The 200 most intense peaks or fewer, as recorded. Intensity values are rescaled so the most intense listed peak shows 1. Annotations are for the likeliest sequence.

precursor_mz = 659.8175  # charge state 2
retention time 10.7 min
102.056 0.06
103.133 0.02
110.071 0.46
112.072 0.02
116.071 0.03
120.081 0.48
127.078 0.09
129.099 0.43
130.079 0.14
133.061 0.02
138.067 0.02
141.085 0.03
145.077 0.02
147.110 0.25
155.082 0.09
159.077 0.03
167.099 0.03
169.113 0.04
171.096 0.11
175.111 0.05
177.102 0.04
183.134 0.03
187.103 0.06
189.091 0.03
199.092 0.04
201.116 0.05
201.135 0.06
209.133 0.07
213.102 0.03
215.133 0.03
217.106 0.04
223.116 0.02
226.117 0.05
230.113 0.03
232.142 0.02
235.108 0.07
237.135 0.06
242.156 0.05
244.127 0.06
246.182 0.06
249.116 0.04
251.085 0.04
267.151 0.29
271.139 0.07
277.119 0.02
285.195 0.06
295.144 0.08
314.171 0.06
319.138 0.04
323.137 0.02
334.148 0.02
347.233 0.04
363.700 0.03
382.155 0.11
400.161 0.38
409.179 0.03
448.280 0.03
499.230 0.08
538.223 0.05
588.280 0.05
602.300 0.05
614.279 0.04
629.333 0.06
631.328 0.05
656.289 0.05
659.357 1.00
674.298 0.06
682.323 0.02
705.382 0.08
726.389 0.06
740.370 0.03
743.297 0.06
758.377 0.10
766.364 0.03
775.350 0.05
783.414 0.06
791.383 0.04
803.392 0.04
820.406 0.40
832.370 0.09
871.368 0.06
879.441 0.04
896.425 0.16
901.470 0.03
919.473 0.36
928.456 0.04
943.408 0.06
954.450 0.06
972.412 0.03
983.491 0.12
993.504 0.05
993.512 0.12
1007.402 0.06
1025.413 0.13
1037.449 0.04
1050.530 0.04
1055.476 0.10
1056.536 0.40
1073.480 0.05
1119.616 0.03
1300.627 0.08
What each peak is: immonium E at 102.056 | immonium H at 110.071 | immonium F at 120.081 | a_2+ at 235.108 | y_2+ at 246.182 | y_3+ at 347.233 | b_3-H2O+ at 382.155 | b_3+ at 400.161 | y_4+ at 448.280 | b_4+ at 499.230 | y_10++ at 602.300 | y_6+ at 705.382 | b_6+ at 743.297 | y_7-NH3+ at 803.392 | y_7+ at 820.406 | b_7+ at 871.368 | y_8-H2O+ at 901.470 | y_8+ at 919.473 | b_8+ at 972.412 | y_9+ at 1056.536
Suggested sequence: DFHVDEQTTVK
How sure: high, 99%
PTMs: none | Formula: C57H87N15O21 | Calculated monoisotopic mass: 1317.6201 Da | Error: +0.3 ppm | Explained intensity: 35% | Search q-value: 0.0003

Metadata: The digestion used trypsin.